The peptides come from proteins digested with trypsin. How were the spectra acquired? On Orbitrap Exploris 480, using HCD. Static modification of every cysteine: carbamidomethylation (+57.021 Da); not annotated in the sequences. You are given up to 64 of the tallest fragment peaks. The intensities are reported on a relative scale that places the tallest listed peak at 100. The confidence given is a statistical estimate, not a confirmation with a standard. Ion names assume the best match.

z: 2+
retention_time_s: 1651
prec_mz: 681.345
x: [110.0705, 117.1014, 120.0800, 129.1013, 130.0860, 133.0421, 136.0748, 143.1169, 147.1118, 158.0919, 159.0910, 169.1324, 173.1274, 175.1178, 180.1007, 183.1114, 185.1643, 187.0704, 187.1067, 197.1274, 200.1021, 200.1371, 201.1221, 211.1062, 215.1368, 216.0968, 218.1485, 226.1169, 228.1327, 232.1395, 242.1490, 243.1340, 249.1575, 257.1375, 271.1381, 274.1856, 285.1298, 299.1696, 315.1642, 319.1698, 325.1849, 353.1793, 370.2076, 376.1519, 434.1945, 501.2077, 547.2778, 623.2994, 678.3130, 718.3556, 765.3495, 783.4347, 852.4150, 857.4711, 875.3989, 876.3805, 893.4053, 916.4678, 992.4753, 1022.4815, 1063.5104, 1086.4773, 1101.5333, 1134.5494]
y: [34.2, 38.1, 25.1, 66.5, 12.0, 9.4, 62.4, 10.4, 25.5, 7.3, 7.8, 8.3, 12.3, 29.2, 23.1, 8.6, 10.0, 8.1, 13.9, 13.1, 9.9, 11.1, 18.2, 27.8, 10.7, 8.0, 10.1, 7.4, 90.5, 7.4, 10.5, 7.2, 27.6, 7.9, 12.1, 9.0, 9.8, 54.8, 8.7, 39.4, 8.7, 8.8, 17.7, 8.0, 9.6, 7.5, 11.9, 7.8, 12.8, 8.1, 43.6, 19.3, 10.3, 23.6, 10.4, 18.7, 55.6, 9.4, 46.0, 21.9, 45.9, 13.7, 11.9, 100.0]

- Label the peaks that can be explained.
  175.12 (y1 +R), 232.14 (y2 +G), 319.17 (y3 +S), 434.19 (y4 +D), 547.28 (y5 +I), 678.31 (y6 +M), 765.35 (y7 +S), 893.41 (y8 +Q), 992.48 (y9 +V), 1063.51 (y10 +A), 1134.55 (y11 +A), 228.13 (b2 +VQ), 299.17 (b3 +A), 370.21 (b4 +A), 158.09 (y1-NH3), 875.40 (y8-H2O), 876.38 (y8-NH3), 623.30 (y12-NH3++), 211.11 (b2-NH3), 353.18 (b4-NH3), 200.14 (a2), 200.10 (internal-QA), 216.10 (internal-QS), 242.15 (internal-AAV), 271.14 (internal-QAA), 315.16 (internal-VQS)

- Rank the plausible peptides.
  1. VQAAVQSMIDSGR | almost certain, 99%

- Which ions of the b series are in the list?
  b2, b3 and b4.

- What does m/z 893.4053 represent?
  It is y8 at m/z 893.4053: the last 8 residues (QSMIDSGR), charge 1+.

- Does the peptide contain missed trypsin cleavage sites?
  The peptide contains none.

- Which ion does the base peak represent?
  For m/z 1134.5494, the assignment is y11: the last 11 residues (AAVQSMIDSGR), charge 1+.